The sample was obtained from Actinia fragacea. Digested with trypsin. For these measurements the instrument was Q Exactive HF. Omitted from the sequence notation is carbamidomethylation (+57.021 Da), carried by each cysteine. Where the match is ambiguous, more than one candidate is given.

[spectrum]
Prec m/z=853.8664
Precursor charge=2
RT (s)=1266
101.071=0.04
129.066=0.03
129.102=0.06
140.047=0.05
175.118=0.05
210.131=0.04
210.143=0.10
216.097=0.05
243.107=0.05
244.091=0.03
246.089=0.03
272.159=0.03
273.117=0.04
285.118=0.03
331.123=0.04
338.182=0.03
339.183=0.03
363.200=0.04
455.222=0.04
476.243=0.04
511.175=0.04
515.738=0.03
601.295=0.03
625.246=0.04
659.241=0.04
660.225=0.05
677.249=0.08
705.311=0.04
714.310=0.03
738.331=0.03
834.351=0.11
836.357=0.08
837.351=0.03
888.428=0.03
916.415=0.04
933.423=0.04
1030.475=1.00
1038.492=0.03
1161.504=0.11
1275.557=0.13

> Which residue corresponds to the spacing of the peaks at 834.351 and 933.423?
gap=99.072; residue=valine (V); residue mass=99.068

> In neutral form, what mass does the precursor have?
1705.718 Da = 2 × (m/z − 1.00728).

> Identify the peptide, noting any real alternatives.
GASSENMPVENDETAR
Confidence: almost certain

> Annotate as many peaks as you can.
y9 (1030.48); y11 (1275.56); y10 (1161.50); y7 (834.35); b7 (677.25); b7-NH3 (660.23); y1 (175.12); b3 (216.10); y6 (705.31); y8 (933.42); SEN internal (331.12); b7-H2O (659.24); a2 (101.07); y4 (476.24); b4-H2O (285.12); EN internal (244.09); NM internal (246.09); y9²⁺ (515.74); b2 (129.07)